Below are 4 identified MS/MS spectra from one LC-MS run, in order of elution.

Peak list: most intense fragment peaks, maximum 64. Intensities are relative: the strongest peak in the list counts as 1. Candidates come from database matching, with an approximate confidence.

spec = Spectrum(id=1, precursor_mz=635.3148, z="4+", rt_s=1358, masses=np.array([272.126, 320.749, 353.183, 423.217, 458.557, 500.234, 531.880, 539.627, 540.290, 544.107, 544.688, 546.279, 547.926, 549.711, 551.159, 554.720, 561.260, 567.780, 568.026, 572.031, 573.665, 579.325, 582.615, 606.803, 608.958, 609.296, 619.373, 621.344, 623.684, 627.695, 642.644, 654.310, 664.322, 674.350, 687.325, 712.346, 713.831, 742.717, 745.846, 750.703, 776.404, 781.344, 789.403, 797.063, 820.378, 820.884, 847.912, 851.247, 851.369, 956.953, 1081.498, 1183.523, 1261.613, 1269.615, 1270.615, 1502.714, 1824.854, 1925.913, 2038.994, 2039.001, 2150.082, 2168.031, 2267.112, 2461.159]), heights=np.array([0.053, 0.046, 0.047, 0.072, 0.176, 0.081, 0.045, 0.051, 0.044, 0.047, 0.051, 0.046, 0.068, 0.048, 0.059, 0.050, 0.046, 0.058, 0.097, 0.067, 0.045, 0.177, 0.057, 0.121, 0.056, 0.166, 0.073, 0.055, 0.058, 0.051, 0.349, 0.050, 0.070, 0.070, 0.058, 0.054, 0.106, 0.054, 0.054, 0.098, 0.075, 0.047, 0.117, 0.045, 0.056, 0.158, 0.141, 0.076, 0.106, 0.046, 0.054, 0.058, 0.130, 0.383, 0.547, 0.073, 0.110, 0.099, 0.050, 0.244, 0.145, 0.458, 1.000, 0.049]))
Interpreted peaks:
y5	579.325
y7(2+) +EH	423.217
y11(2+)	687.325
y11(3+)	458.557
y12 +E	1502.714
y13(2+) +H	820.378
y15 +GK	1824.854
y15(3+)	608.958
y16 +T	1925.913
y16(3+)	642.644
y17 +I	2039.001
y18 +E	2168.031
y19 +V	2267.112
y20(3+) +V	789.403
b3 +DGV	272.126
b5 +VE	500.234
b4-18	353.183
p(2+)	1269.615
Putative peptide: DGVVEITGKHEERQDEHGFISR
Certainty: very strong, 99%
Theoretical neutral mass: 2537.2259 Da | Intensity explained: 49% | Bond coverage: 11 of 21 | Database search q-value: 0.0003 | Measured neutral mass: 2537.230 Da

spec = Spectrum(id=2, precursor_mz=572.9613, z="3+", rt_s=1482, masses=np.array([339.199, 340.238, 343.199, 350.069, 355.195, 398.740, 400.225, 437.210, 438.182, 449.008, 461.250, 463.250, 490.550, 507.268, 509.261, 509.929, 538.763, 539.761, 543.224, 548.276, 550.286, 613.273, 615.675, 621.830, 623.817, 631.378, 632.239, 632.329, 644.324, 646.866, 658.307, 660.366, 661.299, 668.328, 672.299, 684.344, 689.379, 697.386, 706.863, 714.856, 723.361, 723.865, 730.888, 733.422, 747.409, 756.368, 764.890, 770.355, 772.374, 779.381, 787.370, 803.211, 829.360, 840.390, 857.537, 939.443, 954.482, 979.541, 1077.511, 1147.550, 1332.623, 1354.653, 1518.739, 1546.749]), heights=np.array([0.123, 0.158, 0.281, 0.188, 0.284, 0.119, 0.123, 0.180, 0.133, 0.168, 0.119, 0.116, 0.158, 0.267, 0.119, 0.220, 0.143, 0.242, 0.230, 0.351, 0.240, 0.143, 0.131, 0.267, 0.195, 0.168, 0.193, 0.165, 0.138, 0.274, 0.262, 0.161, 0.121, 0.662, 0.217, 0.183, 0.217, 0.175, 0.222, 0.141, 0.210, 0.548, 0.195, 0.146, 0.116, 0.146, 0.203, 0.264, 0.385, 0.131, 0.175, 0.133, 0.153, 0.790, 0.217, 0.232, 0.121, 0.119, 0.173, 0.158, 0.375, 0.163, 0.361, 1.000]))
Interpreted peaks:
y4	461.250
y5 +S	548.276
y7 +EY	840.390
y8 +V	939.443
y9(2+) +H	538.763
y10 +A	1147.550
y12 +NA	1332.623
y13(2+) +I	723.361
y14 +T	1546.749
b14(2+)	714.856
y12-17(2+)	658.307
y14-18(2+)	764.890
internal-AHVE	437.210
Putative peptide: GITINAAHVEYSTANR
Certainty: very strong, 99%
Theoretical neutral mass: 1715.8591 Da | Intensity explained: 29% | Bond coverage: 10 of 15 | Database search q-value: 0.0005 | Measured neutral mass: 1715.862 Da

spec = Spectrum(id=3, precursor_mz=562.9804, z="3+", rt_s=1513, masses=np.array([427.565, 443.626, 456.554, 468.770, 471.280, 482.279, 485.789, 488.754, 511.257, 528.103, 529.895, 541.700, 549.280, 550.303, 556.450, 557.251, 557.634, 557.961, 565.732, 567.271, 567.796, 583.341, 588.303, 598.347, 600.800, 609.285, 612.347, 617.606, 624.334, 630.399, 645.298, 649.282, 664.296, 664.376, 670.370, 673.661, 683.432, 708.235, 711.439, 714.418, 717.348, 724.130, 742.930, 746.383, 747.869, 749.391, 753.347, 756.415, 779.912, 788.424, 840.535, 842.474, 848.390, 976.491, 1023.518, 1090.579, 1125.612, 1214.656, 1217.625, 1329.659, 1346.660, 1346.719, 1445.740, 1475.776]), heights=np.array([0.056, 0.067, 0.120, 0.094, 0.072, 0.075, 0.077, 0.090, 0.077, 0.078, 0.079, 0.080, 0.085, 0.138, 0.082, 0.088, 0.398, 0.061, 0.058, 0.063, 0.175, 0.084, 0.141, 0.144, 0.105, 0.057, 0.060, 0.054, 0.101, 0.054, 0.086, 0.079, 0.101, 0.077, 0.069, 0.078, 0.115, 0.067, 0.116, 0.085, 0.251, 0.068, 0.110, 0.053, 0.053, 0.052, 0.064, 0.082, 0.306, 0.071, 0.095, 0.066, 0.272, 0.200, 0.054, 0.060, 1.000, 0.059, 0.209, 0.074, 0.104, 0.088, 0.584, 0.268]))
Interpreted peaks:
y5	588.303
y6 +E	717.348
y7 +M	848.390
y8 +K	976.491
y8(2+)	488.754
y10 +QL	1217.625
y11 +E	1346.660
y12 +V	1445.740
y13(2+) +L	779.912
b5	598.347
b6 +L	711.439
b8(2+) +KM	485.789
b9(2+) +E	550.303
y10-17(2+)	600.800
y11-17	1329.659
Putative peptide: KLVEQLKMEANIDR
Certainty: very strong, 99%
Theoretical neutral mass: 1685.9134 Da | Intensity explained: 35% | Bond coverage: 9 of 13 | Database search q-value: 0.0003 | Measured neutral mass: 1685.919 Da

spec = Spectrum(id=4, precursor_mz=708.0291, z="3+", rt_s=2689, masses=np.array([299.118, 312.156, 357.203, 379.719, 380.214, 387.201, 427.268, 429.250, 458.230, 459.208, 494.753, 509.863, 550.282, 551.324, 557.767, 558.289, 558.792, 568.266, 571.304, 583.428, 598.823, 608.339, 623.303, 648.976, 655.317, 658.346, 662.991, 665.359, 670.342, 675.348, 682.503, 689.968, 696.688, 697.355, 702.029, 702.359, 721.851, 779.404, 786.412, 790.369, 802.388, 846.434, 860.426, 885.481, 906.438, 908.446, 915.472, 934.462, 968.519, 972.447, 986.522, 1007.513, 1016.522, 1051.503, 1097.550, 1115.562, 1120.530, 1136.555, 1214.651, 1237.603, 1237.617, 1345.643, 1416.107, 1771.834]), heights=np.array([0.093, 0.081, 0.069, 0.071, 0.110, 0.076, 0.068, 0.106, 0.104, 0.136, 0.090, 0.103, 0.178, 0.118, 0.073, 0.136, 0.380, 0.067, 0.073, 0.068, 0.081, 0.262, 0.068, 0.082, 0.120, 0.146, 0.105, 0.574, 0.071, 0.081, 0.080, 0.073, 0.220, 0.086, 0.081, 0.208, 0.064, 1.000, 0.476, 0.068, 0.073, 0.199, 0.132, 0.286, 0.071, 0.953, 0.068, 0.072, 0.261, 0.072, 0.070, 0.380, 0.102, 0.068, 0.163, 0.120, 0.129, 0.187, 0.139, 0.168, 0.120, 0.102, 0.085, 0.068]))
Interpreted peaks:
y6	608.339
y7 +G	665.359
y8 +N	779.404
y9 +E	908.446
y10 +V	1007.513
y11 +E	1136.555
y12 +T	1237.603
b7	786.412
b8 +V	885.481
b9 +T	986.522
b10 +E	1115.562
b10(2+)	558.289
b6-18	655.317
b9-18	968.519
b10-18	1097.550
b11-18(2+)	598.823
p-18(3+)	702.029
p-17(3+)	702.359
internal-TEVE	459.208
Putative peptide: QKGPDFLVTEVENGGFLGSK
Certainty: strong, 90%
Theoretical neutral mass: 2121.0742 Da | Intensity explained: 55% | Bond coverage: 8 of 19 | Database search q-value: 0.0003 | Measured neutral mass: 2121.065 Da

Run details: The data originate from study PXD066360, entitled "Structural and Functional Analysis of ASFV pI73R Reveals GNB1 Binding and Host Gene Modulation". The origin of the sample is Sus scrofa domesticus. The study characterises the African swine fever virus protein pI73R in wild boar lung cells. Cells overexpressing pI73R-GFP or GFP alone were compared by whole-proteome analysis, and GFP-trap affinity purification was used to map pI73R interactors in mock-infected and ASFV-infected cells. Whole-cell SDS lysates or GFP-Trap affinity purifications were digested with trypsin by FASP and desalted on C18 tips. Peptides were run by nanoElute reversed-phase LC (65 min gradient) on a timsTOF Pro. Experimental condition: strain: WSL (wild boar lung cell line); material: cells; genotype: overexpression of ASFV pI73R-GFP. Proteolytic enzyme: trypsin. The instrument in this experiment was timsTOF Pro.